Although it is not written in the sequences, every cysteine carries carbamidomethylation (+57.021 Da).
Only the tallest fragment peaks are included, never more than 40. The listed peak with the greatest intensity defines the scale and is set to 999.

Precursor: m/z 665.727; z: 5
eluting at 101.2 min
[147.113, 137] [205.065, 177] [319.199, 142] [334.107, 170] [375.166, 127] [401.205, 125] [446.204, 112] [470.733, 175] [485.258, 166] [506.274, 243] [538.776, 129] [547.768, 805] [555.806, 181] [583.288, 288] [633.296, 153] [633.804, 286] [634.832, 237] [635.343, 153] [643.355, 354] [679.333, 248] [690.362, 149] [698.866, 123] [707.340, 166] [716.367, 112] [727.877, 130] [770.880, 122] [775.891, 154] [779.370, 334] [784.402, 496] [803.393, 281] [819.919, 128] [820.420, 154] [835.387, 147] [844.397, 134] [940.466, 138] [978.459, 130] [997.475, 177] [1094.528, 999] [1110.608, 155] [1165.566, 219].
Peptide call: LPHNIDLHAVTGQGGGAEGSFTAPGHSSTFSFK - 0.99
Mods: none
Chemical formula: C147H218N42O47
Calculated mass: 3323.5960 Da
Share of listed intensity explained: 73%
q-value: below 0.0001
Measured neutral mass: 3323.599 Da
Order not shown by the fragments: L1-D6, L7-A9, T11-G12, G19-S20, S28-F32
Peak identities:
- y(1), 147.113
- y(6), 716.367
- y(7), 803.393
- y(8), 940.466
- y(8) 2+, 470.733
- y(9), 997.475
- y(10), 1094.528
- y(10) 2+, 547.768
- y(11), 1165.566
- y(11) 2+, 583.288
- y(12) 2+, 633.804
- y(13) 2+, 707.340
- y(15) 2+, 779.370
- b(6), 690.362
- b(9) 2+, 506.274
- b(10), 1110.608
- b(10) 2+, 555.806
- b(12) 2+, 634.832
- b(13) 2+, 698.866
- b(14) 3+, 485.258
- b(16) 2+, 784.402
- b(17) 2+, 819.919
- y(16)-NH3 2+, 835.387
- b(16)-NH3 2+, 775.891
- b(17) 2+ M+1, 820.420

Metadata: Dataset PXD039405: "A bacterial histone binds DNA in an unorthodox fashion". The sample: organism: Bdellovibrio bacteriovorus; material: cells; extract: whole cell extract; method: Q Exactive, HCD, 120 min gradient. Digestion: trypsin. Fragmentation was carried out by HCD.